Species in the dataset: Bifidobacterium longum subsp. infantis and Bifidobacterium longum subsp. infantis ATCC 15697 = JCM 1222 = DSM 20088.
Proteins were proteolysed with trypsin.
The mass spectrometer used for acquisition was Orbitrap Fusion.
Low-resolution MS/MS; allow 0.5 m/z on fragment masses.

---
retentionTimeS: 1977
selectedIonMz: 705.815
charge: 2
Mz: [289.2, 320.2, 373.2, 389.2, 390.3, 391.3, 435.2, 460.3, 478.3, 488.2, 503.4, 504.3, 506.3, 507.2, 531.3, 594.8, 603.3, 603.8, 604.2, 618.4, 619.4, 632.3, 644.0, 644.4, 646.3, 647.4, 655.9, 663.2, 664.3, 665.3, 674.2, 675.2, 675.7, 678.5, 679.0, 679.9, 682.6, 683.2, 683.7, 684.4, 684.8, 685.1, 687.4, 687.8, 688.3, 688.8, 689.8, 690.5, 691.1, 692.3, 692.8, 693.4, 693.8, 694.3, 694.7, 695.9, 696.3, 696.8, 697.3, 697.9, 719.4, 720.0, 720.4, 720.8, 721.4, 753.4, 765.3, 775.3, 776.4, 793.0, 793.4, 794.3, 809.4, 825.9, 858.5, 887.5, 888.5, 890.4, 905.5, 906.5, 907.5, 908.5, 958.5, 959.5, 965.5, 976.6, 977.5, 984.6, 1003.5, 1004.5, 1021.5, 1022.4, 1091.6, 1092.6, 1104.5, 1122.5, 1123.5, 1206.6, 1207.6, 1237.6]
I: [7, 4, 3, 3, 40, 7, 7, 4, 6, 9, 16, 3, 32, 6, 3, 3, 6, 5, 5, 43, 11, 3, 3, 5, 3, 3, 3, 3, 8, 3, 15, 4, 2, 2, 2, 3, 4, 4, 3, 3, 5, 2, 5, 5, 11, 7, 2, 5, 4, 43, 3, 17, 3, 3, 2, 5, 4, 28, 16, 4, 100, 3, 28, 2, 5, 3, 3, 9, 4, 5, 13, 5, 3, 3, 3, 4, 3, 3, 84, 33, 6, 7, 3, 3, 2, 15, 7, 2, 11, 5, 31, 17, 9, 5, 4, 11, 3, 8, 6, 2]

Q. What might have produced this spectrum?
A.
  GFDDAWTDITNR (99%)

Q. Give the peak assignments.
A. 719.4 y6, 905.5 y7, 618.4 y5, 692.3 b6, 390.3 y3, 906.5 y7 M+1, 506.3 b5, 1021.5 b9, 696.8 prec-H2O^2, 1022.4 b9 M+1, 503.4 y4, 976.6 y8, 674.2 b6-H2O, 793.4 b7, 1122.5 b10, 619.4 y5 M+1, 1003.5 b9-H2O, 775.3 b7-H2O, 1091.6 y9, 488.2 b5-H2O, 1206.6 y10, 391.3 y3 M+1, 977.5 y8 M+1, 289.2 y2, 435.2 b4, 908.5 b8, 478.3 a5, 1207.6 y10 M+1, 507.2 b5 M+1, 1092.6 y9 M+1, 1004.5 b9-H2O M+1, 794.3 b7 M+1, 320.2 b3, 675.2 b6-H2O M+1, 887.5 y7-H2O, 776.4 b7-H2O M+1, 1104.5 b10-H2O, 1123.5 b10 M+1, 890.4 b8-H2O, 959.5 y8-NH3, 958.5 y8-H2O, 504.3 y4 M+1

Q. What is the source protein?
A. Aldose 1-epimerase (Blon_0896, B7GQB6, Bifidobacterium longum), residues 219 to 230.

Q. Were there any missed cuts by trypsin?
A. No missed sites.

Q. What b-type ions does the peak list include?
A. b3, b4, b5, b6, b7, b8, b9 and b10.

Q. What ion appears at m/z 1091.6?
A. m/z: 1091.6 | Ion: y9 | Description: the last 9 residues (DAWTDITNR), charge 1+